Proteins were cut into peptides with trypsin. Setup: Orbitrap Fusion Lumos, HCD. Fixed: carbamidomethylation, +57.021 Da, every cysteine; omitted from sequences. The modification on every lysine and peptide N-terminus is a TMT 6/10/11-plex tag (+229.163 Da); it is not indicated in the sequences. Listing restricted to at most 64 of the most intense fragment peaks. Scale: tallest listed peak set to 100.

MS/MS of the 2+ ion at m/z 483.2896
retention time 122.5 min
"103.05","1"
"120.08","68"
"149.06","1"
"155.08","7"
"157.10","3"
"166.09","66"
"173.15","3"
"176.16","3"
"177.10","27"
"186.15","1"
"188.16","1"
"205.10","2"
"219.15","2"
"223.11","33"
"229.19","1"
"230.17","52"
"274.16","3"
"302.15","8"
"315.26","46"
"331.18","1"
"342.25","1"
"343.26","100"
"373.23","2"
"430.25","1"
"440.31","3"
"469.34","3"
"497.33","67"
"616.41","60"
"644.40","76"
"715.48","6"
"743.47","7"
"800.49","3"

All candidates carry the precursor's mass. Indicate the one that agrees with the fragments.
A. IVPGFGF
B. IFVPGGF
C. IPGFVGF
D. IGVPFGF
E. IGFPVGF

C

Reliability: near certain, 99%
Fragment annotation: 120.08 = immonium F | 155.08 = internal-PG | 157.10 = internal-VG | 166.09 = y1 | 205.10 = y2-H2O | 223.11 = y2 | 230.17 = whole tag | 302.15 = internal-PGF | 315.26 = a1 | 343.26 = b1 | 440.31 = b2 | 469.34 = a3 | 497.33 = b3 | 616.41 = a4 | 644.40 = b4 | 715.48 = a5 | 743.47 = b5 | 800.49 = b6